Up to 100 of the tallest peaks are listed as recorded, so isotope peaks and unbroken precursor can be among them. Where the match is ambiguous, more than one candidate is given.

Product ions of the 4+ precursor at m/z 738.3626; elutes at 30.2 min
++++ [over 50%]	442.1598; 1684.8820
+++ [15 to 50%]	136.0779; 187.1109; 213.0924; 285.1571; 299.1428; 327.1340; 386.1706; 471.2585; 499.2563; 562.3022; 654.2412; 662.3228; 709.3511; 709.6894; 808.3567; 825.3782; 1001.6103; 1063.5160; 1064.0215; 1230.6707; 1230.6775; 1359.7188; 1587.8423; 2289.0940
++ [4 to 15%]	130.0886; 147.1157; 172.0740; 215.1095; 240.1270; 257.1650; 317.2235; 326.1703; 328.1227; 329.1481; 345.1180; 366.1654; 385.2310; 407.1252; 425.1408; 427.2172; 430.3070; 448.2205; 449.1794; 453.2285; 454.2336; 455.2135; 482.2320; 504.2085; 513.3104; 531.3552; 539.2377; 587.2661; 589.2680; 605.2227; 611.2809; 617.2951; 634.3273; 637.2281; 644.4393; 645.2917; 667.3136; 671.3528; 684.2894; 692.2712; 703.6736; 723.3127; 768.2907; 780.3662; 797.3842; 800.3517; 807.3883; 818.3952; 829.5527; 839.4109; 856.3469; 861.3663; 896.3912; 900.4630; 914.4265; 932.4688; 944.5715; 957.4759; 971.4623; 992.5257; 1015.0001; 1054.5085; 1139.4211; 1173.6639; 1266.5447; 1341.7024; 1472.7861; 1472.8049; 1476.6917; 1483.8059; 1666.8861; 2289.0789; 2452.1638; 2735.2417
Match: DVNGIYYPDNDPDLEGGDGDGKLTLGIK 0.99
Mods: none; Elemental formula: C128H196N32O48; Theoretical neutral mass: 2949.3880 Da; Precursor error: +11.3 ppm; Share of listed intensity explained: 72%; Protein's organism: Flavobacterium johnsoniae; Residues the ladder does not order: D1-V2, G17-D18, G21-K22, G26-I27
Labelled peaks:
m/z 147.1157: y1
m/z 317.2235: y3
m/z 430.3070: y4
m/z 531.3552: y5
m/z 644.4393: y6
m/z 829.5527: y8
m/z 944.5715: y9
m/z 1001.6103: y10
m/z 1173.6639: y12
m/z 1230.6707: y13
m/z 1359.7188: y14
m/z 1472.7861: y15
m/z 1587.8423: y16
m/z 1684.8820: y17
m/z 562.3022: y17^3+
m/z 900.4630: y18^2+
m/z 957.4759: y19^2+
m/z 1015.0001: y20^2+
m/z 1063.5160: y21^2+
m/z 709.3511: y21^3+
m/z 2289.0940: y22
m/z 2452.1638: y23
m/z 215.1095: b2
m/z 329.1481: b3
m/z 386.1706: b4
m/z 499.2563: b5
m/z 662.3228: b6
m/z 825.3782: b7
m/z 1266.5447: b11
m/z 130.0886: y1-NH3
m/z 1341.7024: y14-H2O
m/z 671.3528: y14-H2O^2+
m/z 1666.8861: y17-H2O
m/z 1054.5085: y21-H2O^2+
m/z 482.2320: b5-NH3
m/z 645.2917: b6-NH3
m/z 807.3883: b7-H2O
m/z 808.3567: b7-NH3
m/z 187.1109: a2
m/z 471.2585: a5
m/z 634.3273: a6
m/z 797.3842: a7
m/z 172.0740: internal NG
m/z 213.0924: internal PD
m/z 285.1571: internal NGI
m/z 299.1428: internal YY-CO
m/z 326.1703: internal PDL
m/z 327.1340: internal YY
m/z 328.1227: internal DPD
m/z 442.1598: internal PDND
m/z 448.2205: internal NGIY
m/z 455.2135: internal PDLE
m/z 654.2412: internal PDNDPD
m/z 136.0779: imm Y
m/z 709.6894: y21^3+ iso1
m/z 1064.0215: y21^2+ iso1

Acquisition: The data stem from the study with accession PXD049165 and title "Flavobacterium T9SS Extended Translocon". The sample was prepared from Flavobacterium johnsoniae UW101. The study traps the Type 9 Secretion System of Flavobacterium johnsoniae in the act of substrate transport by deleting the motor protein GldL and purifies substrate-bound translocons for cryo-EM. Proteomics of the purified SprA complex pool was used to identify co-purifying components such as PorD. A single run is deposited. Sample details: strain: UW101. Protein cleavage by trypsin. Mass spectrometer used: TripleTOF 5600.